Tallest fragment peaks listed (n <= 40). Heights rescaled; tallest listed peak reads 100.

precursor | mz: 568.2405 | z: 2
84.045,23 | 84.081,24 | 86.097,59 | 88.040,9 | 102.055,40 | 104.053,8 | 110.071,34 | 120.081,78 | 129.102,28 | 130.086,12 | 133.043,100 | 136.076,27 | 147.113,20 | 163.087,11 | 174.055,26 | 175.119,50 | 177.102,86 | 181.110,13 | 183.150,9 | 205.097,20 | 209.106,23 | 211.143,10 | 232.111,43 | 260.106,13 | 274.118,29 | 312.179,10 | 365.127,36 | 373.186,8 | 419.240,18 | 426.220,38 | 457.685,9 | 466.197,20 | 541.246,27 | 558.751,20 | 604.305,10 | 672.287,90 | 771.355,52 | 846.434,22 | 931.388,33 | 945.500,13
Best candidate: GFC[Carbamidomethyl]VMDNHR 0.99
Theoretical neutral mass: 1134.4699 Da | Explained intensity: 63% | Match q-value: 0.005 | Protein: DNA topoisomerase 1 (Top1, Q04750) | Observed mass: 1134.466 Da | Peptide ends: one end was not made by the enzyme | Order taken from the database: G1-F2
Interpreted peaks:
88.040  immonium D
104.053  immonium M
110.071  immonium H
120.081  immonium F
133.043  immonium C(cam)
175.119  y(1)
177.102  a(2)
205.097  b(2)
232.111  internal-C[Carbamidomethyl]V-CO
260.106  internal-C[Carbamidomethyl]V
312.179  y(2)
365.127  b(3)
426.220  y(3)
457.685  y(7)-NH3++
466.197  y(7)++
541.246  y(4)
672.287  y(5)
771.355  y(6)
931.388  y(7)

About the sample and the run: Material from Mus musculus was analysed. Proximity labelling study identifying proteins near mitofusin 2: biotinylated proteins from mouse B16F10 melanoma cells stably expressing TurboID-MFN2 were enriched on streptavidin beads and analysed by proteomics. Streptavidin bead pull-down of biotinylated proteins from TurboID-MFN2 expressing cells; LC-MS/MS on Q Exactive. The peptides result from digestion with trypsin. The peptide ions were fragmented by HCD; the mass spectrometer was Q Exactive.